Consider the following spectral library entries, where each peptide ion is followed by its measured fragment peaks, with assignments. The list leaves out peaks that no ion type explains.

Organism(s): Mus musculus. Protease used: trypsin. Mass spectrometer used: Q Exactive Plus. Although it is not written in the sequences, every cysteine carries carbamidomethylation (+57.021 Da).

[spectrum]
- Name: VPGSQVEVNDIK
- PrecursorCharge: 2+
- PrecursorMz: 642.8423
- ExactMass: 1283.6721
101.071 [8] (Imm-Q)
102.055 [10] (Imm-E)
129.102 [80] (y1-H2O)
130.086 [40] (y1-NH3)
147.113 [75] (y1)
155.081 [34] (PG internal)
169.133 [31] (a2)
197.128 [12] (b2)
242.113 [21] (PGS internal)
260.197 [100] (y2)
370.171 [27] (PGSQ internal)
375.225 [8] (y3)
469.240 [29] (b5)
489.265 [25] (y4)
588.336 [25] (y5)
593.307 [51] (y11^2)
697.344 [30] (b7)
717.373 [34] (y6)
816.440 [34] (y7)
1025.476 [31] (b10)
1031.530 [27] (y9)
1088.554 [59] (y10)
ID confidence: 99%